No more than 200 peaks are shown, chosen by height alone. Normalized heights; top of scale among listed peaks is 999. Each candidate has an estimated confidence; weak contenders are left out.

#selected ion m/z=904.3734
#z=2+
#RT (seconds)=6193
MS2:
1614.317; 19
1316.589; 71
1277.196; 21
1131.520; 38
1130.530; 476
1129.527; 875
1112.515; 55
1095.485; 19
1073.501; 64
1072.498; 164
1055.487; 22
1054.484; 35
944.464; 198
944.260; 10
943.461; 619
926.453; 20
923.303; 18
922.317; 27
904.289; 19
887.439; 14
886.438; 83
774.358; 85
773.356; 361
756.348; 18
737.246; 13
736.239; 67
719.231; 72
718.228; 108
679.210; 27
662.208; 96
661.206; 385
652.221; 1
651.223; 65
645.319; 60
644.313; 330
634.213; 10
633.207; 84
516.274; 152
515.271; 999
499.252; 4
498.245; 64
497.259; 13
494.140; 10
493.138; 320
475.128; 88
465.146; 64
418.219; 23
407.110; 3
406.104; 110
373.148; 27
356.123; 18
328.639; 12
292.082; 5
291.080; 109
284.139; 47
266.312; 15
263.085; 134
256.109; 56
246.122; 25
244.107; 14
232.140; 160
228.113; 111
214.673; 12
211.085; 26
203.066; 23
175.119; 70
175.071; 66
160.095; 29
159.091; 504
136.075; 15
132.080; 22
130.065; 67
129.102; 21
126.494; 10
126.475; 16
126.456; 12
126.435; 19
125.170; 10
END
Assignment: C[Pyro-carbamidomethyl]FDSWGEGLEEPWGR (confidence 0.75)
Interpreted peaks: 175.119: y_1+, 232.140: y_2+, 418.219: y_3+, 515.271: y_4+, 644.313: y_5+, 773.356: y_6+, 886.438: y_7+, 943.461: y_8+, 1072.498: y_9+, 1129.527: y_10+, 291.080: b_2+, 406.104: b_3+, 493.138: b_4+, 679.210: b_5+, 736.239: b_6+, 497.259: y_4-H2O+, 498.245: y_4-NH3+, 1054.484: y_9-H2O+, 475.128: b_4-H2O+, 661.206: b_5-H2O+, 718.228: b_6-H2O+, 263.085: a_2+, 465.146: a_4+, 651.223: a_5+, 175.071: int(DS-CO), 203.066: int(DS), 244.107: int(WG), 284.139: int(PW), 373.148: int(WGE), 159.091: immonium W, 160.095: immonium W M+1, 292.082: b_2+ M+1, 407.110: b_3+ M+1, 494.140: b_4+ M+1, 499.252: y_4-NH3+ M+1, 516.274: y_4+ M+1, 645.319: y_5+ M+1, 652.221: a_5+ M+1, 662.208: b_5-H2O+ M+1, 719.231: b_6-H2O+ M+1, 737.246: b_6+ M+1, 774.358: y_6+ M+1, 887.439: y_7+ M+1, 944.464: y_8+ M+1, 1055.487: y_9-H2O+ M+1, 1073.501: y_9+ M+1, 1130.530: y_10+ M+1

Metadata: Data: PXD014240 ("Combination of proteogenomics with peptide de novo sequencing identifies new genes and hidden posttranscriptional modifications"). The analysed material came from Sordaria macrospora. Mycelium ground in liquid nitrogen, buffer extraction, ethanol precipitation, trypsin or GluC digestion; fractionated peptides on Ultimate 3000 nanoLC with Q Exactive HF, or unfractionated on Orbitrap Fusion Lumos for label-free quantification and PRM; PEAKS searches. Recorded for this sample: strain: R19027 (wild type); genotype: wild type; genome: PRJNA391581; material: mycelium; time: 7 days; medium: BMM liquid medium; method: trypsin digestion, pH 8. Digestion was done with trypsin.